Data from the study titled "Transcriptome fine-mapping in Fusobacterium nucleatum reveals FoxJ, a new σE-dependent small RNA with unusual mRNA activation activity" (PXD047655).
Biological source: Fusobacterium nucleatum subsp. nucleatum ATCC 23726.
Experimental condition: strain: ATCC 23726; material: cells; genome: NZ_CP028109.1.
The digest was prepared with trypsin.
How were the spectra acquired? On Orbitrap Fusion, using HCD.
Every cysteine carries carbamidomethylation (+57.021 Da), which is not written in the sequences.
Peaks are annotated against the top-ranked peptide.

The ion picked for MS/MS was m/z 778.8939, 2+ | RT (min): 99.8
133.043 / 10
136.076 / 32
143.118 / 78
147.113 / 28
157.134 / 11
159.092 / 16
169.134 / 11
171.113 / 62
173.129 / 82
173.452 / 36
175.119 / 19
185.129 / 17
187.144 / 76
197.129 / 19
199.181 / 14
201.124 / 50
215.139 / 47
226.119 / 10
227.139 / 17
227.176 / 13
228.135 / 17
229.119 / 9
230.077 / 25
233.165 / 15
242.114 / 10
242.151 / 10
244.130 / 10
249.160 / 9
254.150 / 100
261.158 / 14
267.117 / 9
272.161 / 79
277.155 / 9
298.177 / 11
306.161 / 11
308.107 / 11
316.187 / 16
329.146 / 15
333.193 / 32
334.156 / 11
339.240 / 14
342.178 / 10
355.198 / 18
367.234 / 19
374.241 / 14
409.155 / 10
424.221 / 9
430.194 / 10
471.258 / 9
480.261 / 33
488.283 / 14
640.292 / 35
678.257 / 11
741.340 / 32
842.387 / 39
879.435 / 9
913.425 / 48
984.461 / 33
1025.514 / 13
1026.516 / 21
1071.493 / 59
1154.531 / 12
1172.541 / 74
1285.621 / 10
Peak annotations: [(254.150, "b(3)-H2O"), (272.161, "b(3)"), (143.118, "a(2)"), (187.144, "internal-IT-CO"), (1172.541, "y(10)"), (171.113, "b(2)"), (1071.493, "y(9)"), (913.425, "y(7)"), (215.139, "internal-IT"), (842.387, "y(6)"), (640.292, "y(4)"), (480.261, "y(3)"), (984.461, "y(8)"), (741.340, "y(5)"), (333.193, "y(2)"), (147.113, "y(1)"), (367.234, "b(4)-H2O"), (197.129, "internal-IT-H2O"), (159.092, "imm. W"), (316.187, "internal-TIT"), (1154.531, "y(10)-H2O"), (298.177, "internal-TIT-H2O"), (308.107, "internal-CF"), (306.161, "internal-FW-CO"), (334.156, "internal-FW"), (133.043, "imm. C(cam)"), (226.119, "internal-AAT-H2O"), (244.130, "internal-AAT"), (409.155, "internal-TCF"), (1285.621, "y(11)")]
Hits:
- GITITSAATTCFWK (prob. 99%)
PTMs: only the fixed ones
Molecular formula: C70H109N17O21S
Precursor error: +1.8 ppm
Explained intensity: 63%
Cleavages seen: 12 of 13
Protein match: Elongation factor G (fusA, Q8R602)
Position in protein: 60-73
Protein's organism: Fusobacterium nucleatum
Observed mass: 1555.773 Da